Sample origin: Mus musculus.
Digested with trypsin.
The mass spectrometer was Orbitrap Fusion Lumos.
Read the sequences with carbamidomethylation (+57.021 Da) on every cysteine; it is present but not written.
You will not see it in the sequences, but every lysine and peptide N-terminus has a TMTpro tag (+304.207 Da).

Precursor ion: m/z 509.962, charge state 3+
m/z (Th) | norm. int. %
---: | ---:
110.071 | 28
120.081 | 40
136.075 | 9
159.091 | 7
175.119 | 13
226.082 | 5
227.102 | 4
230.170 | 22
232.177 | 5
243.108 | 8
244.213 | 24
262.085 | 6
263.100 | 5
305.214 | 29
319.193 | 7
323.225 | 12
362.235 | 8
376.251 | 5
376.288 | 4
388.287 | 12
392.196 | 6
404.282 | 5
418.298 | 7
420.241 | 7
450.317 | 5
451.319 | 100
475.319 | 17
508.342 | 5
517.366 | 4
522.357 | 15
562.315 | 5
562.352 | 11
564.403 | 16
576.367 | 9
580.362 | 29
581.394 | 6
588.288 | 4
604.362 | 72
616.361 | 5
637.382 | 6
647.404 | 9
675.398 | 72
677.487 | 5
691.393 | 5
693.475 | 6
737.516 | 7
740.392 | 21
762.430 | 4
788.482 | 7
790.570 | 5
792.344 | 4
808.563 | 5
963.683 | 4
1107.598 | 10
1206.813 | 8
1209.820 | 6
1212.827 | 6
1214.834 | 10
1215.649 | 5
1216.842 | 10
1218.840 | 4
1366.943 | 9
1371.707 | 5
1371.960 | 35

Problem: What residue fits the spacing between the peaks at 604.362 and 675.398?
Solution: Difference 71.036, in line with alanine (A) (residue mass 71.037).

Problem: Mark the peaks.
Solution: y1+ (451.319) | b4+ (675.398) | b3+ (604.362) | y2+ (580.362) | whole tag (305.214) | y3+ (740.392) | b2+ (475.319) | y2-H2O+ (562.352) | a4+ (647.404) | a3+ (576.367) | b1+ (362.235) | b5+ (788.482)

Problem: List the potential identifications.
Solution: GLEAICEK
Confidence in the match: confident